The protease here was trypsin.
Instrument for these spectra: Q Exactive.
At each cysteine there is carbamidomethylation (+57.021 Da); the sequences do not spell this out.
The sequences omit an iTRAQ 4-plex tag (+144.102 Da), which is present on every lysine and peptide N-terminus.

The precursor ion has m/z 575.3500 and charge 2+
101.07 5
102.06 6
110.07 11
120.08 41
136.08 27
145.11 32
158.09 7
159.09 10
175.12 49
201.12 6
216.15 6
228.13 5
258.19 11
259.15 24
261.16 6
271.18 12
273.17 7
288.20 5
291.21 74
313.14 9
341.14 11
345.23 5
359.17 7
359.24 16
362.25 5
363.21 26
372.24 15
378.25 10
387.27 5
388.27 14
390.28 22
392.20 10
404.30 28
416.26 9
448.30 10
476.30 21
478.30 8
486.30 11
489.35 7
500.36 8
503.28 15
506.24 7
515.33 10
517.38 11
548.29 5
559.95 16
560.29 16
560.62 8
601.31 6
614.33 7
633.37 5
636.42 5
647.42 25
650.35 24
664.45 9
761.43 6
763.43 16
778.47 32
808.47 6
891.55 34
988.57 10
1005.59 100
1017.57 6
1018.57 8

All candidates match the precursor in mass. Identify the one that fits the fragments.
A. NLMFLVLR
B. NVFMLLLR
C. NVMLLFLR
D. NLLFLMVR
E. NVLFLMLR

A fits best. b and y ion matches: 12 for A, 4 for B, 4 for C, 5 for D and 4 for E.

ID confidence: confident, 99%
Annotated peaks: imm F (120.08), tag ion (145.11), y1-NH3 (158.09), y1 (175.12), b1 (259.15), y2-NH3 (271.18), y2 (288.20), b2 (372.24), y3 (387.27), int. LMF (392.20), y4 (500.36), b3 (503.28), y5 (647.42), b4 (650.35), y6-NH3 (761.43), b5 (763.43), y6 (778.47), y7 (891.55)